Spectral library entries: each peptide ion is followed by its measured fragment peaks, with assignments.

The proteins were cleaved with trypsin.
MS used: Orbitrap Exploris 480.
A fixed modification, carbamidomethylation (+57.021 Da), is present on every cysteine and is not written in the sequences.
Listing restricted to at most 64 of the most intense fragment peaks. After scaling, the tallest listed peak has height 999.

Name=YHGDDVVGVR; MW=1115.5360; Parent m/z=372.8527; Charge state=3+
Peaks
110.07: 204 [immonium H]
112.09: 39 [immonium R-17]
116.07: 34
120.08: 171
129.05: 35
129.10: 389
130.09: 186
136.08: 158 [immonium Y]
141.10: 39
143.12: 59
147.11: 455
157.10: 44
171.11: 33
173.13: 36
175.12: 417 [y1]
186.12: 50
199.18: 175
204.13: 240
227.18: 72
260.20: 140
267.12: 45
273.14: 44 [a2]
274.19: 34 [y2]
284.10: 54
285.01: 44
287.01: 33
296.17: 48
301.13: 223 [b2]
314.18: 41 [y3-17]
315.18: 83
319.11: 42
331.21: 585 [y3]
337.19: 32
339.20: 49
355.07: 49
355.21: 37
356.19: 32
357.07: 63
393.25: 34
409.21: 76
425.14: 128 [internal HGDD]
429.27: 35
430.28: 363 [y4]
473.18: 34 [b4]
484.32: 160
488.32: 36
504.23: 70
524.21: 37
531.29: 48
545.33: 34
553.17: 79
570.19: 45 [b5-18]
571.01: 85
588.20: 414 [b5]
597.41: 37
603.16: 38
605.29: 31
621.36: 40
659.28: 112 [a6]
669.26: 31 [b6-18]
687.27: 262 [b6]
711.13: 119
726.47: 52
743.48: 999
END
Probability correct: 0.99